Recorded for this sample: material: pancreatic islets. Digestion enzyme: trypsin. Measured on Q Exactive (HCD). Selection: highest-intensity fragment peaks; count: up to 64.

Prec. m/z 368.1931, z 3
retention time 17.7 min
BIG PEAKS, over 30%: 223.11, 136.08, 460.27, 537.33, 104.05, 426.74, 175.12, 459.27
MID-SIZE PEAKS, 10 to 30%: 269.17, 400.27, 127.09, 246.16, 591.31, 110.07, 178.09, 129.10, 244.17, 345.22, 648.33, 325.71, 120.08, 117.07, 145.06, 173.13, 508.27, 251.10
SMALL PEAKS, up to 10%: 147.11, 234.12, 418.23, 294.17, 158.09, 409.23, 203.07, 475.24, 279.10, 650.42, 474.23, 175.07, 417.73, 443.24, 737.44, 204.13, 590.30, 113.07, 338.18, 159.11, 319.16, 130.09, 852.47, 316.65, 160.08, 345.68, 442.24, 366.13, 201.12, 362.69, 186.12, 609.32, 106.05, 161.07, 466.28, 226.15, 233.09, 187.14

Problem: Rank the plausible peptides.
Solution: SYDSLHRPK (confidence 0.99)

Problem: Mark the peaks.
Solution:
y1: 147.11
y2: 244.17
y3: 400.27
y4: 537.33
y4++: 269.17
y5: 650.42
y5++: 325.71
y6: 737.44
y7: 852.47
y7++: 426.74
y8++: 508.27
b2: 251.10
b3: 366.13
y1-H2O: 129.10
y1-NH3: 130.09
y2-H2O: 226.15
y7-H2O++: 417.73
y7-NH3++: 418.23
b2-H2O: 233.09
a2: 223.11
int SL-CO: 173.13
int DS-CO: 175.07
int SL: 201.12
int DS: 203.07
int YD: 279.10
int HR: 294.17
int SLH: 338.18
imm(H): 110.07
imm(Y): 136.08

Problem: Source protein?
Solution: Protein enabled homolog (ENAH, Q8N8S7, Homo sapiens), residues 528 to 536.